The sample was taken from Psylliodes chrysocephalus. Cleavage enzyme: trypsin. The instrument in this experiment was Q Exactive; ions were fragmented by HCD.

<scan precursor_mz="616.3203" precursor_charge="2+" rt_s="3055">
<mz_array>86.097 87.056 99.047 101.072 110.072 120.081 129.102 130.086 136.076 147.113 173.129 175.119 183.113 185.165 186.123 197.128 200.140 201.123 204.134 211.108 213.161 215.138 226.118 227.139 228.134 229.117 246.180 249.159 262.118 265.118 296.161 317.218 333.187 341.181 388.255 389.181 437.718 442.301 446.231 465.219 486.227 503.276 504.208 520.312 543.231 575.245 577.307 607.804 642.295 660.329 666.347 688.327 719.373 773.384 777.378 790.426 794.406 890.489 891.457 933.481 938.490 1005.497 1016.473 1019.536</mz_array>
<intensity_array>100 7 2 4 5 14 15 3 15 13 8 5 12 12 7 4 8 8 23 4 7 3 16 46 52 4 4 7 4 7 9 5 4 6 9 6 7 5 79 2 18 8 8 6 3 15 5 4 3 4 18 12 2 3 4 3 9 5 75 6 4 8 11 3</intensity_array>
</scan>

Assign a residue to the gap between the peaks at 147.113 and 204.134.
A difference of 57.021 is observed; it matches glycine (G), residue mass 57.021.

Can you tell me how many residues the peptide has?
11 residues in total.

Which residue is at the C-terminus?
Lysine (K).

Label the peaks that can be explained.
m/z 147.113: y1
m/z 204.134: y2
m/z 317.218: y3
m/z 388.255: y4
m/z 666.347: y6
m/z 794.406: y7
m/z 891.457: y8
m/z 446.231: y8^2
m/z 1005.497: y9
m/z 227.139: b2
m/z 341.181: b3
m/z 129.102: y1-H2O
m/z 130.086: y1-NH3
m/z 186.123: y2-H2O
m/z 777.378: y7-NH3
m/z 437.718: y8-NH3^2
m/z 607.804: precursor-NH3^2
m/z 200.140: int(LN-CO)
m/z 226.118: int(PQ)
m/z 228.134: int(LN)
m/z 389.181: int(PQY)
m/z 504.208: int(PQYD)
m/z 575.245: int(PQYDA)
m/z 688.327: int(PQYDAI)
m/z 86.097: L/I immonium
m/z 87.056: N immonium
m/z 101.072: Q immonium
m/z 136.076: Y immonium

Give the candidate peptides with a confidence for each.
(ac)-ALNPQYDAIGK (99%)